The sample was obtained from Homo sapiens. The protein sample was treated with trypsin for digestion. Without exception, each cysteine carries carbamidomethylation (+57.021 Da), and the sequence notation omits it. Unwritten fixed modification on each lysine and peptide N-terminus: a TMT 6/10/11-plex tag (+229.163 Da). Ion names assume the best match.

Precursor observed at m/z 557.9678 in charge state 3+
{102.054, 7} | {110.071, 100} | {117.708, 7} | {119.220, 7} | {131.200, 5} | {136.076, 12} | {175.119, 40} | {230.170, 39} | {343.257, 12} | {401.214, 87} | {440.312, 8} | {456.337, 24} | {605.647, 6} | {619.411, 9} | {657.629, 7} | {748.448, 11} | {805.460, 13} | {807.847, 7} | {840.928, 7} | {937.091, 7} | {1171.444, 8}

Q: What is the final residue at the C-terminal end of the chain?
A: R = arginine.

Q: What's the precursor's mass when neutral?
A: With 1.00728 as the proton mass, (m/z − 1.00728) × 3 = 1670.882 Da.

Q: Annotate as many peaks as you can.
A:
* 110.071 = Imm-H
* 401.214 = y3
* 175.119 = y1
* 230.170 = tag ion
* 456.337 = b2
* 805.460 = b5
* 136.076 = Imm-Y
* 343.257 = b1
* 748.448 = b4
* 619.411 = b3
* 102.054 = Imm-E

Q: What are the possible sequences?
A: ILYEGTHLDPER
Match confidence: very high
Lower-ranked matches: -